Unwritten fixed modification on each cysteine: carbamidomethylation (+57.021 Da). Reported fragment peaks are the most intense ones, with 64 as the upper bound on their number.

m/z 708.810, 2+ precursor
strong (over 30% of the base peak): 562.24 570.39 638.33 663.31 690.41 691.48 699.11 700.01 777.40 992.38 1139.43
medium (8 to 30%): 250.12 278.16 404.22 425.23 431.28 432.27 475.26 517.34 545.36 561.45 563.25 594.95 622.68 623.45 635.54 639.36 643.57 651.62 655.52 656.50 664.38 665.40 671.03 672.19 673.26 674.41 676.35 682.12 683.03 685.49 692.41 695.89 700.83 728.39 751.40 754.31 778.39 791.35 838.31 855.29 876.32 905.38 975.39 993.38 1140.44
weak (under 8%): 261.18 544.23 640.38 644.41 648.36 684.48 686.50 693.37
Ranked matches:
- NYFSNQTSANDR	very strong, 99%
PTMs: none
Monoisotopic mass: 1415.6066 Da
Matched intensity: 43%
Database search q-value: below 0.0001
Stretches of unproven order: N1-Y2, N10-R12
Explained peaks: 250.12 = a2; 261.18 = b2-NH3; 278.16 = b2; 404.22 = y3; 425.23 = b3; 475.26 = y4; 544.23 = y5-H2O; 562.24 = y5; 563.25 = y5 isotope; 570.39 = y10++; 663.31 = y6; 700.01 = p-H2O++; 754.31 = b6; 791.35 = y7; 838.31 = b7-NH3; 855.29 = b7; 905.38 = y8; 975.39 = y9-NH3; 992.38 = y9; 993.38 = y9 isotope; 1139.43 = y10; 1140.44 = y10 isotope

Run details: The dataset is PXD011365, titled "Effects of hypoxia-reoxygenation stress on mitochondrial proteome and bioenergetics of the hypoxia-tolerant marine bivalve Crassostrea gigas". Taxonomy: Magallana gigas. Experimental condition: material: gill mitochondria; extract: phosphoprotein-enriched mitochondrial proteins. The peptides come from proteins digested with trypsin. MS2 resolution: low (0.5 m/z tolerance).